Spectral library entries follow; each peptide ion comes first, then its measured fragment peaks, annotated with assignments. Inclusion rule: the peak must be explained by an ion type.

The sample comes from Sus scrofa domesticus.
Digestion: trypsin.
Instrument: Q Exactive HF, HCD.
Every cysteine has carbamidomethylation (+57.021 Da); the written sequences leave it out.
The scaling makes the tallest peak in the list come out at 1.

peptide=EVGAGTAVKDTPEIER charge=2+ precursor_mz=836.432
175.119 (0.351) <y1>
201.124 (0.329) <a2>
211.108 (0.184) <b2-H2O>
229.118 (0.096) <b2>
268.130 (0.148) <b3-H2O>
286.140 (0.180) <b3>
287.137 (0.100) <y2-NH3>
329.183 (0.067) <int(GTAV)>
339.168 (0.138) <b4-H2O>
396.189 (0.092) <b5-H2O>
417.247 (0.160) <y3>
497.236 (0.147) <b6-H2O>
568.272 (0.279) <b7-H2O>
586.288 (0.165) <b7>
629.839 (0.143) <y11(2+)>
643.343 (0.456) <y5>
649.339 (0.078) <y12-H2O(2+)>
658.349 (0.265) <y12(2+)>
667.342 (0.163) <b8-H2O>
685.357 (0.102) <b8>
693.869 (0.174) <y13(2+)>
713.372 (0.103) <y14-H2O(2+)>
722.377 (0.638) <y14(2+)>
727.361 (0.085) <y6-NH3>
744.389 (1.000) <y6>
771.911 (0.185) <y15(2+)>
827.426 (0.907) <precursor-H2O(2+)>
859.416 (0.794) <y7>
910.465 (0.081) <b10-H2O>
928.478 (0.080) <b10>
987.513 (0.997) <y8>
1086.589 (0.573) <y9>
1157.615 (0.467) <y10>
1258.663 (0.173) <y11>
1315.675 (0.313) <y12>
1443.740 (0.263) <y14>
How sure: 0.99

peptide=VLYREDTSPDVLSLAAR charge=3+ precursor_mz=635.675
136.076 (0.041) <imm(Y)>
158.092 (0.049) <y1-NH3>
173.128 (0.059) <int(LS-CO)>
175.119 (0.161) <y1>
185.092 (0.078) <int(SP)>
185.165 (0.239) <a2>
201.123 (0.069) <int(LS)>
213.087 (0.397) <int(PD)>
213.160 (0.123) <b2>
229.129 (0.055) <y2-NH3>
246.156 (0.061) <y2>
272.161 (0.033) <int(SLA)>
300.120 (0.041) <int(SPD)>
300.166 (0.070) <y3-NH3>
312.156 (0.185) <int(PDV)>
317.193 (0.156) <y3>
425.237 (0.025) <int(PDVL)>
430.277 (0.236) <y4>
471.274 (0.086) <y9(2+)>
473.734 (0.029) <b8-H2O(2+)>
517.310 (1.000) <y5>
532.325 (0.026) <b4>
564.245 (0.032) <int(YRED)>
588.782 (0.030) <b10(2+)>
589.282 (0.038) <b10(2+) iso1>
612.385 (0.023) <y6-H2O>
630.393 (0.664) <y6>
729.462 (0.272) <y7>
776.392 (0.212) <b6>
844.487 (0.228) <y8>
846.931 (0.104) <y15(2+)>
847.427 (0.137) <y15(2+) iso1>
859.432 (0.066) <b7-H2O>
877.440 (0.136) <b7>
936.479 (0.172) <a8>
941.541 (0.235) <y9>
946.466 (0.151) <b8-H2O>
964.476 (0.404) <b8>
1176.553 (0.561) <b10>
1275.612 (0.084) <b11>
1276.620 (0.089) <b11 iso1>
How sure: 0.99

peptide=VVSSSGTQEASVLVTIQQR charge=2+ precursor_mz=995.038
171.149 (0.184) <a2>
175.119 (0.125) <y1>
199.145 (0.197) <b2>
258.109 (0.044) <int(QE)>
268.165 (0.049) <b3-H2O>
286.177 (0.084) <b3>
303.178 (0.111) <y2>
329.146 (0.052) <int(QEA)>
355.200 (0.044) <b4-H2O>
431.237 (0.398) <y3>
442.231 (0.041) <b5-H2O>
544.321 (0.207) <y4>
600.303 (0.058) <b7-H2O>
618.312 (0.035) <b7>
628.341 (0.042) <y5-NH3>
645.369 (1.000) <y5>
744.437 (0.512) <y6>
857.523 (0.768) <y7>
875.406 (0.051) <b9>
946.454 (0.045) <b10>
956.590 (0.296) <y8>
1015.471 (0.038) <b11-H2O>
1043.624 (0.638) <y9>
1114.664 (0.624) <y10>
1225.689 (0.038) <y11-H2O>
1243.703 (0.533) <y11>
1354.743 (0.102) <y12-NH3>
1371.765 (0.321) <y12>
1472.815 (0.163) <y13>
1529.832 (0.278) <y14>
1599.842 (0.036) <y15-NH3>
1616.869 (0.106) <y15>
1617.862 (0.143) <y15 iso1>
1703.899 (0.053) <y16>
1790.934 (0.104) <y17>
How sure: 0.99